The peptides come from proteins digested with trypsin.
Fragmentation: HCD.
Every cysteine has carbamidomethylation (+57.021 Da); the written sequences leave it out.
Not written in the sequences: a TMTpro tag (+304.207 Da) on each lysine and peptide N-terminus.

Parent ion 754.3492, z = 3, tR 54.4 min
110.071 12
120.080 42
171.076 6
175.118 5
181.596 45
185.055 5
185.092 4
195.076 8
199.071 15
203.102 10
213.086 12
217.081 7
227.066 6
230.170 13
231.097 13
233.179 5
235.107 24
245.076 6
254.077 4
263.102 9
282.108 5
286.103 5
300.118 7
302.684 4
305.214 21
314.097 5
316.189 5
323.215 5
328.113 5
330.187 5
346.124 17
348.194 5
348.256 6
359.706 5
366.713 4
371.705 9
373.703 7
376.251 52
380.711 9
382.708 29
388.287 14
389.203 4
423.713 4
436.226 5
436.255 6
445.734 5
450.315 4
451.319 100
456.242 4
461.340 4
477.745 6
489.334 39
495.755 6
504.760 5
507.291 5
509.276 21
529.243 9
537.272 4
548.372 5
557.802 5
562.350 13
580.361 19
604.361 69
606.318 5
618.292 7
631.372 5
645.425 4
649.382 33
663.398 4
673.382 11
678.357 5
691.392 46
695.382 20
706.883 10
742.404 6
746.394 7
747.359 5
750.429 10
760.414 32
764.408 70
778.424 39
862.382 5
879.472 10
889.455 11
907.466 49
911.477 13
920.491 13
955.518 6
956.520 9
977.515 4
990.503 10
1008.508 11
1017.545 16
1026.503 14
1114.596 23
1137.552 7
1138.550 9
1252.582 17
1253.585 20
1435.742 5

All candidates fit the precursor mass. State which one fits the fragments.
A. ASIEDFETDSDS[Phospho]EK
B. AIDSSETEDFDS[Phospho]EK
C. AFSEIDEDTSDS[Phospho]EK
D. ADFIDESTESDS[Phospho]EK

B: AIDSSETEDFDS[Phospho]EK. Counting the matched b and y ions gives 5 for A, 13 for B, 5 for C and 5 for D.

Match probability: 99%
Matched peaks:
* 451.319 = y_1
* 580.361 = y_2
* 747.359 = y_3
* 862.382 = y_4
* 376.251 = b_1
* 489.334 = b_2
* 604.361 = b_3
* 691.392 = b_4
* 778.424 = b_5
* 907.466 = b_6
* 1008.508 = b_7
* 1137.552 = b_8
* 1252.582 = b_9
* 562.350 = y_2-H2O
* 649.382 = y_3-H3PO4
* 764.408 = y_4-H3PO4
* 382.708 = y_4-H3PO4++
* 911.477 = y_5-H3PO4
* 456.242 = y_5-H3PO4++
* 1026.503 = y_6-H3PO4
* 673.382 = b_4-H2O
* 760.414 = b_5-H2O
* 889.455 = b_6-H2O
* 990.503 = b_7-H2O
* 348.256 = a_1
* 461.340 = a_2
* 663.398 = a_4
* 750.429 = a_5
* 879.472 = a_6
* 199.071 = int(SE-H2O)
* 203.102 = int(ET-CO)
* 213.086 = int(ET-H2O)
* 217.081 = int(SE)
* 227.066 = int(ED-H2O)
* 231.097 = int(ET)
* 235.107 = int(DF-CO)
* 245.076 = int(ED)
* 263.102 = int(DF)
* 328.113 = int(TED-H2O)
* 346.124 = int(TED)
* 120.080 = immonium F
* 305.214 = intact tag
* 1138.550 = b_8 isotope
* 1253.585 = b_9 isotope